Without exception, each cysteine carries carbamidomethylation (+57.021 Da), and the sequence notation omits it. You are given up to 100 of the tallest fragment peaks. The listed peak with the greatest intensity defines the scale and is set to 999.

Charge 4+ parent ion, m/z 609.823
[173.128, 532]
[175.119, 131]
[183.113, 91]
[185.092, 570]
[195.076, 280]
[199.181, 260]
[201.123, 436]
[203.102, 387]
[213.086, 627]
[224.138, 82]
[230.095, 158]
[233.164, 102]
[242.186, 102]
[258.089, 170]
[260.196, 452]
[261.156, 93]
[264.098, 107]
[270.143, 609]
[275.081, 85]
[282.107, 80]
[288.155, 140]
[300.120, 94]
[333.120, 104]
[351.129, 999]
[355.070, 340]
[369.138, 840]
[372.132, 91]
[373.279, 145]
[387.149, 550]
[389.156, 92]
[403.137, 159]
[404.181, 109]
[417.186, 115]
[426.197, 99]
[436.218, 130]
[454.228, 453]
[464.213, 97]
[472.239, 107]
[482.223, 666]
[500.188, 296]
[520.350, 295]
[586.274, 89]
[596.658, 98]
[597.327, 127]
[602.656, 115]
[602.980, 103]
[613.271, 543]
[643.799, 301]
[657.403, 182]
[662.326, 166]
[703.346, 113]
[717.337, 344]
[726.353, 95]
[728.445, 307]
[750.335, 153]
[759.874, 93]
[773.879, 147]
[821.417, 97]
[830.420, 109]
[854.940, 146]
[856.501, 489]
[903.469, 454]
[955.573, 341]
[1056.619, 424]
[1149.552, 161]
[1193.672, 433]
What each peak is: 260.196 y(2) | 373.279 y(3) | 520.350 y(4) | 657.403 y(5) | 728.445 y(6) | 856.501 y(7) | 955.573 y(8) | 1056.619 y(9) | 1193.672 y(10) | 854.940 y(14)^2 | 903.469 y(15)^2 | 602.656 y(15)^3 | 726.353 b(19)^3 | 242.186 y(2)-H2O | 213.086 b(2)-H2O | 300.120 b(3)-H2O | 387.149 b(4)-H2O | 203.102 a(2) | 270.143 int SSI-H2O | 288.155 int SSI | 372.132 int PCN | 403.137 int CNQ | 500.188 int PCNQ | 613.271 int PCNQI | 750.335 int PCNQIH
Peptide candidates:
1) ETSSILPCNQIHTVQAHFILK (prob. 99%)
Formula: C108H174N30O32S; Intensity explained: 45%; Measured neutral mass: 2435.263 Da; Order not fixed by the main ion series: E1-L6, C8-I11, L20-K21

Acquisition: Enzyme: trypsin. The mass spectrometer used for acquisition was Q Exactive Plus.